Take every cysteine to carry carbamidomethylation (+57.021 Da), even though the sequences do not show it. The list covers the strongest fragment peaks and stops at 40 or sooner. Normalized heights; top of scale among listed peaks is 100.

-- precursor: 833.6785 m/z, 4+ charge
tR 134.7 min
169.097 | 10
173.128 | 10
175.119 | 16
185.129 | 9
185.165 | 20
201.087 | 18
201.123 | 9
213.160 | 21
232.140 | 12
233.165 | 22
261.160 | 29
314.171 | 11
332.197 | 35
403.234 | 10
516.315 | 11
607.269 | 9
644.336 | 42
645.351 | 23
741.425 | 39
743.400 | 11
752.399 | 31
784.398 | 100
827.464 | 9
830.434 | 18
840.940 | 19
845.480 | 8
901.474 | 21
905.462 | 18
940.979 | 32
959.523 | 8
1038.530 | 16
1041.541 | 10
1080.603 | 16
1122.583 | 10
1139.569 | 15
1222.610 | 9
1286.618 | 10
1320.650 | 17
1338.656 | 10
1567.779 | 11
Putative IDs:
- LFALAESLGGYESLAELPAIM(+15.99)THASVPEKDR (near certain)
Molecular formula: C148H235N37O48S
Calculated mass: 3330.6806 Da
Share of listed intensity explained: 80%
Protein match: Cystathionine gamma-lyase (Cth, P18757)
Location: 333-363
Neutral mass: 3330.685 Da
Explained peaks: {"169.097": "PA internal", "173.128": "SL-28 internal", "175.119": "y1", "185.129": "AL internal", "201.087": "AE internal", "201.123": "SL internal", "233.165": "a2", "261.160": "b2", "314.171": "LAE internal", "332.197": "b3", "403.234": "FALA internal", "516.315": "b5", "644.336": "y5", "743.400": "y6", "752.399": "y14-64^2", "784.398": "y14^2", "827.464": "b8-18", "830.434": "y7", "840.940": "y15^2", "845.480": "b8", "901.474": "y8", "905.462": "y16^2", "940.979": "y17^2", "959.523": "b10", "1038.530": "y9", "1122.583": "b11", "1139.569": "y10", "1222.610": "y11-64", "1286.618": "y11", "1320.650": "b13-18", "1338.656": "b13", "1567.779": "y14"}

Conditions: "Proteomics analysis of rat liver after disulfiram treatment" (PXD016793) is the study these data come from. The biological source of the sample is Rattus norvegicus. The sample: strain: Sprague-Dawley; material: liver; treatment: none (standard diet alone); dose: 0 mg/kg body weight; medium: standard diet; time: 12 weeks. Proteins were digested with trypsin. Measured on Q Exactive (HCD).